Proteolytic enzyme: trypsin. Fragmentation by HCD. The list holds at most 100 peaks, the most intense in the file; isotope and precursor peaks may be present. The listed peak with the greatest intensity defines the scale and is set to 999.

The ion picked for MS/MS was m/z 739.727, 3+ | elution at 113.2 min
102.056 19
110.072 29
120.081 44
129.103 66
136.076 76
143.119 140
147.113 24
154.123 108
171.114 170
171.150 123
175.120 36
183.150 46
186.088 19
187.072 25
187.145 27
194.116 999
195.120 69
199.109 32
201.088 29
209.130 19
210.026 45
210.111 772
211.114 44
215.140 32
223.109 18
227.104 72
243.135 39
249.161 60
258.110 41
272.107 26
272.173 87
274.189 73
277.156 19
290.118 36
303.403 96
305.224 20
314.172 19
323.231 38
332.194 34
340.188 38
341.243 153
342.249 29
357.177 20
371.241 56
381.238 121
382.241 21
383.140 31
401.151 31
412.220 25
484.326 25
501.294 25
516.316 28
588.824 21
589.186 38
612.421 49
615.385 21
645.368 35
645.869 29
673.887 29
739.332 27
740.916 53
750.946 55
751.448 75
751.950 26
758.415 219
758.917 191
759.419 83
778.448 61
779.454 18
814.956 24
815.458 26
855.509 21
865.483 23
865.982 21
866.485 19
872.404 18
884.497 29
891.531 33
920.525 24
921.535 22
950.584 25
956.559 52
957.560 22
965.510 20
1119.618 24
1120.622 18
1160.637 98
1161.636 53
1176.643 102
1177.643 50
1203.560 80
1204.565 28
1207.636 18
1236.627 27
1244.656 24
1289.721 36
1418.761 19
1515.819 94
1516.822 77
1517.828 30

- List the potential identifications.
  VAEGMTLPELGYTQDKIVPR
Probability: 0.99
Close rivals: nothing close

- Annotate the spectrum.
  175.12: y1
272.17: y2
371.24: y3
484.33: y4
612.42: y5
855.51: y7
956.56: y8
1119.62: y9
1176.64: y10
588.82: y10^2
1289.72: y11
645.37: y11^2
1418.76: y12
1515.82: y13
758.42: y13^2
814.96: y14^2
865.48: y15^2
171.11: b2
357.18: b4
143.12: a2
258.11: internal-AEG
272.11: internal-GMT-H2O
290.12: internal-GMT
340.19: internal-LPE
102.06: Imm-E
136.08: Imm-Y
645.87: y11^2 isotope
758.92: y13^2 isotope
759.42: y13^2 2nd isotope
815.46: y14^2 isotope
865.98: y15^2 isotope
866.49: y15^2 2nd isotope
957.56: y8 isotope
1120.62: y9 isotope
1177.64: y10 isotope
1516.82: y13 isotope
1517.83: y13 2nd isotope

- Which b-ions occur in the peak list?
  b2 and b4.

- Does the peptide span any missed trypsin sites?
  Count: 1. Location: after K16.